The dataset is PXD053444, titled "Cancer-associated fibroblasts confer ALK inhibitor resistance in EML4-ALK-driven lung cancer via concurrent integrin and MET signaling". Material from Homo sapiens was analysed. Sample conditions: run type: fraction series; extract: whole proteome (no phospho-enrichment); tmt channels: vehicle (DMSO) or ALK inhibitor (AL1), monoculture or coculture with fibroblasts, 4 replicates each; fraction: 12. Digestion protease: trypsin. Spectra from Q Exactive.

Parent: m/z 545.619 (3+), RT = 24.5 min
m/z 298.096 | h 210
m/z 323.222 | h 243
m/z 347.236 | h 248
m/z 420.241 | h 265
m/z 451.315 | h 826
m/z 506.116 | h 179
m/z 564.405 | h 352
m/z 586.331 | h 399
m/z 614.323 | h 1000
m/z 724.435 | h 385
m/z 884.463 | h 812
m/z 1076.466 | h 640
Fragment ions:
614.32: b3
884.46: y4
586.33: a3
724.44: y3
564.41: y2
420.24: b1
298.10: internal HC(cam)
Putative IDs:
1. (tmtpro)-DGHHC(cam)C(cam)LK(tmtpro) - 0.99
Calculated mass: 1633.8314 Da | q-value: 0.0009 | Species: Homo sapiens | Observed mass: 1633.835 Da | Order not fixed by the main ion series: G2-H3, L7-K8